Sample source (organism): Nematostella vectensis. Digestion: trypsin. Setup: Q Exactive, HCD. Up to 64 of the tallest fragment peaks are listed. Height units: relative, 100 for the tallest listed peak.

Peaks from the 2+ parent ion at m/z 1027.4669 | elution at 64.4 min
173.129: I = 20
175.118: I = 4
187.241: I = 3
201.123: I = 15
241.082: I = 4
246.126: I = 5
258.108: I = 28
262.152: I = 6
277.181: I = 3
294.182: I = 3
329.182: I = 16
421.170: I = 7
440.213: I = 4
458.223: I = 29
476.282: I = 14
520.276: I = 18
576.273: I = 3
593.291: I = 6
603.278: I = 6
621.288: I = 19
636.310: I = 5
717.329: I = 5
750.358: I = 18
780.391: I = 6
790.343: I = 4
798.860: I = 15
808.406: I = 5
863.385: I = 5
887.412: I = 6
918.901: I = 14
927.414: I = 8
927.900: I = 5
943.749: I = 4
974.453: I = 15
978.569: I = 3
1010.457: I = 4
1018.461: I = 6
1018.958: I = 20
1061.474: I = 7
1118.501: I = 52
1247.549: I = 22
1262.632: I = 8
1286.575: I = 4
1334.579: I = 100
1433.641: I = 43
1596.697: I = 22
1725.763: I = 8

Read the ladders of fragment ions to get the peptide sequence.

Precursor m/z = 1027.4669, charge = 2+, neutral mass = 2052.919 Da.

y series (read from the C-terminus; start 19.018, water plus a proton):
y1 175.118: +156.100 = R
y2 262.152: +87.034 = S
y4 476.282: +214.130 = perhaps L/I + T (order unknown)
y5 636.310: +160.028 = C(+57.02)
y6 750.358: +114.048 = N
y7 887.412: +137.054 = H
y8 974.453: +87.041 = S
y9 1061.474: +87.021 = S
y10 1118.501: +57.027 = G
y11 1247.549: +129.048 = E
y12 1334.579: +87.030 = S
y13 1433.641: +99.062 = V
y14 1596.697: +163.056 = Y
From the final y ion to the full peptide (MH+): 457.23 = an open gap

b series, N-terminal residue first, counted from a proton (1.007):
b2 201.123: +200.116 = perhaps L/I + S, or T + V (order unknown)
b3 329.182: +128.059 = Q
b4 458.223: +129.041 = E
b5 621.288: +163.065 = Y

Sequence with mass gaps: <200.116>QEYVSEGSSHNC[Carbamidomethyl]<214.130>SR.

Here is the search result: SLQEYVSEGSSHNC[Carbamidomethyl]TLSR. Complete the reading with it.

The gap of 200.116 is SL, calculated 200.116.
The gap of 214.130 is TL, calculated 214.132.
Its calculated mass is 2052.917 Da, and the precursor gives 2052.919.

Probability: 99%
Assignments:
1334.579 y12
1118.501 y10
1433.641 y13
458.223 b4
258.108 int QE
1596.697 y14
1247.549 y11
1018.958 p-NH3++
173.129 a2
621.288 b5
750.358 y6
329.182 b3
974.453 y8
201.123 b2
798.860 y14++
918.901 y16-NH3++
476.282 y4
1725.763 y15
927.414 y16++
1061.474 y9
421.170 int QEY
887.412 y7
1018.461 p-H2O++
262.152 y2
593.291 a5
603.278 b5-H2O
717.329 y13++
863.385 y15++
636.310 y5
175.118 y1
440.213 b4-H2O
1286.575 b12-H2O
790.343 y14-NH3++